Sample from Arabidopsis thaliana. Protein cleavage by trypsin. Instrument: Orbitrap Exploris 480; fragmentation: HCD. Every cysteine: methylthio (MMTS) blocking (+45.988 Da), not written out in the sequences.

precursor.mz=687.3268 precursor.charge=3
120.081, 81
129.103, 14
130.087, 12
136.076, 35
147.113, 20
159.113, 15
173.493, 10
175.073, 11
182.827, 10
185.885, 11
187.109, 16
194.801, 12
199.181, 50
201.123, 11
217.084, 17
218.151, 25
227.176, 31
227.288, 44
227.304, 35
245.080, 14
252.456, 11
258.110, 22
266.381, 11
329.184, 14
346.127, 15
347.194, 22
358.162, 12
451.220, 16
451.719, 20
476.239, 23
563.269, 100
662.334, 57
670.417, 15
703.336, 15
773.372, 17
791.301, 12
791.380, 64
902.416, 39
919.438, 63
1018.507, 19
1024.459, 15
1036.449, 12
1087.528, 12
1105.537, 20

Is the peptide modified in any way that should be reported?
Modifications to report: none.

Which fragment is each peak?
| m/z | ion |
|---|---|
| 120.081 | imm. F |
| 129.103 | y1-H2O |
| 130.087 | y1-NH3 |
| 136.076 | imm. Y |
| 147.113 | y1 |
| 159.113 | int. SV-CO |
| 175.073 | int. SS |
| 187.109 | int. SV |
| 199.181 | a2 |
| 201.123 | y2-NH3 |
| 217.084 | int. SE |
| 218.151 | y2 |
| 227.176 | b2 |
| 245.080 | int. ED |
| 258.110 | int. QE |
| 329.184 | y3-H2O |
| 346.127 | int. SEE |
| 347.194 | y3 |
| 358.162 | int. LED |
| 451.220 | y8-H2O^2 |
| 476.239 | y4 |
| 563.269 | y5 |
| 662.334 | y6 |
| 703.336 | b6-H2O |
| 773.372 | y7-H2O |
| 791.380 | y7 |
| 902.416 | y8-NH3 |
| 919.438 | y8 |
| 1018.507 | y9 |
| 1024.459 | b9-H2O |
| 1087.528 | y10-H2O |
| 1105.537 | y10 |

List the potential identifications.
ILEDYSSFSVQEVSEEAK (very high)